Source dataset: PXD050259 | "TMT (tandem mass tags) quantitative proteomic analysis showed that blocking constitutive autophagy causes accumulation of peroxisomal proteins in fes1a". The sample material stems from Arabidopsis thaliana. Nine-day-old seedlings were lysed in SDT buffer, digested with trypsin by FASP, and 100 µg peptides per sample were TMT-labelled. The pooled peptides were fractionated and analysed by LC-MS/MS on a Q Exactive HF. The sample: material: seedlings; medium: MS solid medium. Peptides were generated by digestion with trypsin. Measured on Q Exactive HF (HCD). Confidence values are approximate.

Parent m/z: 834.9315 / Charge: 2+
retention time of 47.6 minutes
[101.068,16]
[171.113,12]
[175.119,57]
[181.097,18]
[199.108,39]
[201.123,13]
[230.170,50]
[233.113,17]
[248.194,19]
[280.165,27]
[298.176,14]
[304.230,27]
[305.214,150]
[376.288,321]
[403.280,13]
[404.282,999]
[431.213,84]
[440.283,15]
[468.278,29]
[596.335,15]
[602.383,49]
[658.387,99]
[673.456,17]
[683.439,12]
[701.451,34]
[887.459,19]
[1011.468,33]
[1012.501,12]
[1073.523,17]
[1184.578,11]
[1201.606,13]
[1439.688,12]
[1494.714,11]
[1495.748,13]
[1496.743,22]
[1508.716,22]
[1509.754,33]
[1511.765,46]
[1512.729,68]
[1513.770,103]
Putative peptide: [+304.2071]-YQGENDLQLER, fairly confident, 90%
Intensity explained: 17% | Bond coverage: 5 of 10 | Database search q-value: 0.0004 | From protein: Tubulin beta-8 chain (TUBB8, P29516) | Taxon: Arabidopsis thaliana
Assigned peaks: y(1)+ (175.119); intact tag (305.214); a(1)+ (440.283); b(1)+ (468.278); b(2)+ (596.335); y(5)+ (658.387); y(7)+ (887.459); b(6)+ (1011.468); y(9)+ (1073.523)